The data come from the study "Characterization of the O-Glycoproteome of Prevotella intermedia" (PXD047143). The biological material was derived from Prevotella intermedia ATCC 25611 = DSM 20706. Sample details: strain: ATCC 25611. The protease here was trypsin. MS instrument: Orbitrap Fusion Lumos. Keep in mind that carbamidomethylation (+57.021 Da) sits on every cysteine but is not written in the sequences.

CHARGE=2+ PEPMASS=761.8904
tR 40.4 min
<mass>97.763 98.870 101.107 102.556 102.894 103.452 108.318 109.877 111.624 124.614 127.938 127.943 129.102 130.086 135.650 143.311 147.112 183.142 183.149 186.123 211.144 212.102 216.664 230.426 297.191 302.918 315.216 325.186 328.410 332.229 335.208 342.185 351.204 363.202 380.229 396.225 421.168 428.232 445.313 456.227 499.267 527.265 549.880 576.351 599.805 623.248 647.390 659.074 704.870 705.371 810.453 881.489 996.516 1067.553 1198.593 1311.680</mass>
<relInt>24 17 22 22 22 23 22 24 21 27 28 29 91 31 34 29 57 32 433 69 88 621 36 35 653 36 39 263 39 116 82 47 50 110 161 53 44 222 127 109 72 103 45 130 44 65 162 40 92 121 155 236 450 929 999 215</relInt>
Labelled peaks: 147.11 = y1 +K | 332.23 = y3 +GK | 445.31 = y4 +L | 576.35 = y5 +M | 647.39 = y6 +A | 810.45 = y7 +Y | 881.49 = y8 +A | 996.52 = y9 +D | 1067.55 = y10 +A | 1198.59 = y11 +M | 599.81 = y11++ | 1311.68 = y12 +I | 704.87 = y13++ +P | 212.10 = b3 +GGP | 325.19 = b4 +I | 456.23 = b5 +M | 527.27 = b6 +A | 129.10 = y1-H2O | 130.09 = y1-NH3 | 297.19 = a4 | 428.23 = a5 | 499.27 = a6 | 183.15 = internal PI-CO | 186.12 = internal GK | 211.14 = internal PI | 342.19 = internal PIM | 421.17 = internal ADAY | 101.11 = imm. K | 705.37 = y13++ isotope
Possible sequences:
- GGPIMADAYAMLGKK (99%)
Mods: none; Mass error: -1.4 ppm